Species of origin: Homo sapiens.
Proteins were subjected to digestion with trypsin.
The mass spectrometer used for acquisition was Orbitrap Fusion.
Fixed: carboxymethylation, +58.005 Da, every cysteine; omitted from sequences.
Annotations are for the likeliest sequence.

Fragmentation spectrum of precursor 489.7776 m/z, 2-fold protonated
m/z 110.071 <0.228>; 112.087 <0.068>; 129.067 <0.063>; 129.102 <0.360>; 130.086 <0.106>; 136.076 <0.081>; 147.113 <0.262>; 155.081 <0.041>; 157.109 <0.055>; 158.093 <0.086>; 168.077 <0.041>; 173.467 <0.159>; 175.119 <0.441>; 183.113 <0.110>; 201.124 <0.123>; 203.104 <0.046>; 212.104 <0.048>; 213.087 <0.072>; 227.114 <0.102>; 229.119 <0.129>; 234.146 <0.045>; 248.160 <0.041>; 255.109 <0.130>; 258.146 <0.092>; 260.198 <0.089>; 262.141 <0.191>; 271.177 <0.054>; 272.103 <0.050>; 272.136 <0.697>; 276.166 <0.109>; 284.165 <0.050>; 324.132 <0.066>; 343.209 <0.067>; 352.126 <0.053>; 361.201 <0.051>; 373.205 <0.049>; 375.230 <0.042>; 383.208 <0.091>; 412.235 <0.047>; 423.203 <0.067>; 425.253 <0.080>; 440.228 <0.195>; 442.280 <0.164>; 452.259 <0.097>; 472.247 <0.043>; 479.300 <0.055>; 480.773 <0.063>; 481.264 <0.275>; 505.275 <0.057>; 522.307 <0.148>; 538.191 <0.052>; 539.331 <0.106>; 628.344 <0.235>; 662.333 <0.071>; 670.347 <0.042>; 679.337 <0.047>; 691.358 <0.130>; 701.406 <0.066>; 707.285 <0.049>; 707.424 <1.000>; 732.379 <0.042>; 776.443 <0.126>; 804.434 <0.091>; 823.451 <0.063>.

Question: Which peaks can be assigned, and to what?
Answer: 175.119 y1 +R | 442.280 y4 +PGL | 539.331 y5 +P | 707.424 y7 +PA | 272.136 b2 +RD | 440.228 b4 +PA | 691.358 b7 +PPG | 804.434 b8 +L | 157.109 y1-H2O | 158.093 y1-NH3 | 271.177 y2-NH3 | 425.253 y4-NH3 | 522.307 y5-NH3 | 255.109 b2-NH3 | 423.203 b4-NH3 | 212.104 b4-NH3++ | 412.235 a4 | 776.443 a8 | 480.773 precursor-H2O++ | 481.264 precursor-NH3++ | 155.081 internal PG | 213.087 internal DP | 112.087 immonium R-NH3

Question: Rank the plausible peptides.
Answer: {"RDPAPPGLR": "99%"}

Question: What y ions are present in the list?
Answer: y1, y4, y5 and y7.

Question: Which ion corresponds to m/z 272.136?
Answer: m/z 272.136: b2, the first 2 residues (RD), charge 1+.

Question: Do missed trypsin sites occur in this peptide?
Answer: No cut occurred after R1, so the count is 1.

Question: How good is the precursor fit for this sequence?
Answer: Theory gives m/z 489.7776; the error is then 0.0 ppm.